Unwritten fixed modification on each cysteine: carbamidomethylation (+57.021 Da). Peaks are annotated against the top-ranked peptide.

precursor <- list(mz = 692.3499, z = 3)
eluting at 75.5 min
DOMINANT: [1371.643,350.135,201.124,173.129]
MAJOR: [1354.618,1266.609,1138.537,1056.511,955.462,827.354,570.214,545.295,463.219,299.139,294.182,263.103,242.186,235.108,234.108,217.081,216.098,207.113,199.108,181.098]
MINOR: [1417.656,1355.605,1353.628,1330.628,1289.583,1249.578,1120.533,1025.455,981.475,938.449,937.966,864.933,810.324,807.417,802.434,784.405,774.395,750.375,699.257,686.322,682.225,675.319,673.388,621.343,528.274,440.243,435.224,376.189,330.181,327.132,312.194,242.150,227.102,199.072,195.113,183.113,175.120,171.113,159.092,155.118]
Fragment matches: 171.11: internal PT-CO, 173.13: a2, 181.10: internal PT-H2O, 183.11: b2-H2O, 199.11: internal PT, 201.12: b2, 207.11: internal SF-CO, 216.10: y2-H2O, 217.08: y2-NH3, 227.10: internal PE, 234.11: y2, 235.11: internal SF, 242.15: internal IQ, 242.19: internal LK, 263.10: internal FD, 294.18: internal PTI-H2O, 312.19: internal PTI, 330.18: b3-H2O, 350.14: internal SFD, 376.19: internal FDL, 435.22: a4, 463.22: b4, 528.27: y5-NH3, 545.30: y5, 570.21: internal PENND, 673.39: y6, 686.32: y12++, 699.26: internal PENNDE, 750.38: y13++, 802.43: y7, 864.93: b15++, 937.97: y16++, 981.48: y17++, 1353.63: y12-H2O, 1354.62: y12-NH3, 1371.64: y12
Call: ISFDLKPENNDEKPTIQS (0.99)
Modifications: none; Calculated mass: 2074.0219 Da; Mass error: +2.9 ppm; Intensity explained: 71%; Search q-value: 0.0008; Termini: one end was not made by the enzyme

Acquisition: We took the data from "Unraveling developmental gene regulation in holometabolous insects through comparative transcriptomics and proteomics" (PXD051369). Sample source (organism): Bombyx mori. Sample details: material: whole animal; time: egg, freshly laid (white); stage: egg. The protease used was trypsin. Fragment spectra were generated by HCD and measured on Orbitrap Exploris 480.